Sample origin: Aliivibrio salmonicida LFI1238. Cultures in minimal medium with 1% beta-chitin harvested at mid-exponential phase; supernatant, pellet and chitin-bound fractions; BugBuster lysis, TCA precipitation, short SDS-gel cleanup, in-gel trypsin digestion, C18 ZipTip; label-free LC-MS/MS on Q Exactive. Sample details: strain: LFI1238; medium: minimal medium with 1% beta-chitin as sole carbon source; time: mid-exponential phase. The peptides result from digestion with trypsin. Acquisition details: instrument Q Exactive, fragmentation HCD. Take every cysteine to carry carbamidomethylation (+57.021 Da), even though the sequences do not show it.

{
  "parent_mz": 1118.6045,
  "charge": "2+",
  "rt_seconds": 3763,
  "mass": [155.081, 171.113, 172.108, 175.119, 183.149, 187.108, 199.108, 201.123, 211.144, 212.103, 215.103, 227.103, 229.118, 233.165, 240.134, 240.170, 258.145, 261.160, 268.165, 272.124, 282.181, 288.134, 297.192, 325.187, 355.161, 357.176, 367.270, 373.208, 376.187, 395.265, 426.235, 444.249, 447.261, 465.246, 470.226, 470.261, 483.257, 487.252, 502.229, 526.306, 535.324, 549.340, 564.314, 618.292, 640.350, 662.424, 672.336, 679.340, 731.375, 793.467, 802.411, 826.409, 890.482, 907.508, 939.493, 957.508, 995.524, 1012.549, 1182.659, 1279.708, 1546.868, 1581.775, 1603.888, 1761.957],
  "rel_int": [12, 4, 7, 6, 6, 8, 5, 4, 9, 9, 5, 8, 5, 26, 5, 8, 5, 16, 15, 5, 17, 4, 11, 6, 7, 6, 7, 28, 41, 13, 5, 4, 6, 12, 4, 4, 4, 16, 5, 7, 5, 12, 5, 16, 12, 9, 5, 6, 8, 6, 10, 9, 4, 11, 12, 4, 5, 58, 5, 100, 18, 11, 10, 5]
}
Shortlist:
- FIDVGTGPGLPGIPLAIMNPEK (0.99)
Error: -1.3 ppm; Intensity explained: 79%; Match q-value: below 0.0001; From protein: Ribosomal RNA small subunit methyltransferase G (gidB, B6EHU7); Residues: 72-93; Taxon: Aliivibrio salmonicida; Order not shown by the fragments: F1-I2, G5-T6, P8-L10, G12-I13, P14-L15, P20-K22
Fragment matches:
mz,ion
1279.708,y12
1012.549,y9
376.187,b3
373.208,y3
233.165,a2
1546.868,y15
282.181,internal PLA
261.160,b2
618.292,y5
487.252,y4
268.165,internal PGL
395.265,internal IPLA
640.350,internal PLAIMN
549.340,internal PGIPLA
939.493,b10-H2O
155.081,internal GP
802.411,y7
1603.888,y16
826.409,b9-H2O
212.103,internal NP
211.144,internal LP
227.103,internal PE
187.108,internal DV-CO
731.375,y6
526.306,internal PLAIM
325.187,internal GPGL
183.149,internal LP-CO
1761.957,y18
215.103,internal DV
535.324,internal PGLPGI
995.524,y9-NH3
229.118,internal ID
199.108,internal PE-CO
258.145,y2-H2O
272.124,internal DVG
672.336,b7-H2O
1182.659,y11
957.508,b10
470.226,y4-NH3
201.123,internal ID-CO
171.113,internal GL